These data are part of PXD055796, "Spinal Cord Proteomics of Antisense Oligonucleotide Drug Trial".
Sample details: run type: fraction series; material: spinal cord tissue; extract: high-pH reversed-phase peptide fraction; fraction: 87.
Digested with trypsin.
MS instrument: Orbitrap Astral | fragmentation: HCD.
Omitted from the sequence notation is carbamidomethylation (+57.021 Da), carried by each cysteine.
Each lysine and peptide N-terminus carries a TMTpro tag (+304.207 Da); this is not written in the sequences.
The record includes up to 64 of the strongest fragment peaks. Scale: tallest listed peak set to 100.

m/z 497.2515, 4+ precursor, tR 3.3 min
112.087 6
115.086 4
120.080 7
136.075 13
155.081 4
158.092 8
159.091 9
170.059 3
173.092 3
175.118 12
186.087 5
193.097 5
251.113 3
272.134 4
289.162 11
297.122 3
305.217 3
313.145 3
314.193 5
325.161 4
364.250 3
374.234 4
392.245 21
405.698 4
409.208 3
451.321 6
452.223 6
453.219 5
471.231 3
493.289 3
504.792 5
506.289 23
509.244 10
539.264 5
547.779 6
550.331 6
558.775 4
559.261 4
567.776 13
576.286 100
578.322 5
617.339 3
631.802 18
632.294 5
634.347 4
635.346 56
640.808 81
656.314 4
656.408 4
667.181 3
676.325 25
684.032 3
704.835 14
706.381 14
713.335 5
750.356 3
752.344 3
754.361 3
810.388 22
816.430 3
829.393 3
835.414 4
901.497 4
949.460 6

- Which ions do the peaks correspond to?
  - 175.12: y1 +R
- 289.16: y3 +GG
- 452.22: y4 +Y
- 509.24: y5 +G
- 656.31: y6 +F
- 713.34: y7 +G
- 810.39: y8 +P
- 405.70: y8^2+
- 547.78: y10^2+ +QR
- 576.29: y11^2+ +G
- 640.81: y12^2+ +E
- 676.33: y13^2+ +A
- 704.84: y14^2+ +G
- 392.25: b1 +S
- 578.32: b2 +W
- 635.35: b3 +G
- 706.38: b4 +A
- 835.41: b5 +E
- 158.09: y1-NH3
- 272.13: y3-NH3
- 949.46: y9-NH3
- 539.26: y10-NH3^2+
- 567.78: y11-NH3^2+
- 631.80: y12-H2O^2+
- 632.29: y12-NH3^2+
- 617.34: b3-H2O
- 364.25: a1
- 550.33: a2
- 155.08: int(PG)
- 186.09: int(GQ)
- 471.23: int(EGQR)
- 112.09: immonium R-NH3
- 120.08: immonium F
- 136.08: immonium Y
- 159.09: immonium W

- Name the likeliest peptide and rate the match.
  SWGAEGQRPGFGYGGR
Reliability: 0.99
Competing matches: -

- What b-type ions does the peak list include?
  b1, b2, b3, b4 and b5.

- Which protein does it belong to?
  Myelin basic protein (MBP, P02686), residues 249 to 264.

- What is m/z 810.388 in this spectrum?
  m/z 810.388 is due to y8, that is, the last 8 residues (PGFGYGGR), charge 1+.